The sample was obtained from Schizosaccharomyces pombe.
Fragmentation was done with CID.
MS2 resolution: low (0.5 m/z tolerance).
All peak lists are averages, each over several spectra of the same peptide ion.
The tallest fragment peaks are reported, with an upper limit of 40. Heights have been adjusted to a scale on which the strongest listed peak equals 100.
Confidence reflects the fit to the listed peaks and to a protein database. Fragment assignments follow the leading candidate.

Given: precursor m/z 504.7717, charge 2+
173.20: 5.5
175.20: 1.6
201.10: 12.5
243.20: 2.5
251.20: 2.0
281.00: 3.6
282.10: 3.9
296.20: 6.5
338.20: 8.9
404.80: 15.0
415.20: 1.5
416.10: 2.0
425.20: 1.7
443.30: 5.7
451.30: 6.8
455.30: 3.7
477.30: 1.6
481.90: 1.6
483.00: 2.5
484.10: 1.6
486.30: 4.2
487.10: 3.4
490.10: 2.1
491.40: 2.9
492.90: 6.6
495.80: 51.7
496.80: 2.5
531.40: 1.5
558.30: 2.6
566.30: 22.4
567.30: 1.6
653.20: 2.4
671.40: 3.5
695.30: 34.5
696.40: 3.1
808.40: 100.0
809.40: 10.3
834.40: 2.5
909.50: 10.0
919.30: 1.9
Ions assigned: 173.20 a2; 175.20 y1; 201.10 b2; 296.20 b3-H2O; 338.20 y2; 404.80 y6^2; 443.30 b4; 451.30 y3; 455.30 y7^2; 495.80 precursor-H2O^2; 558.30 b5; 566.30 y4; 567.30 y4+i; 671.40 b6; 695.30 y5; 696.40 y5+i; 808.40 y6; 809.40 y6+i; 834.40 b7; 909.50 y7
Candidates, best first:
- VTLEDLYR	99%
PTMs: none; Elemental formula: C45H73N11O15; Matched intensity: 86%; Backbone bonds with an ion: 7 of 7; Protein's organism: Schizosaccharomyces pombe; Residues the ladder does not order: none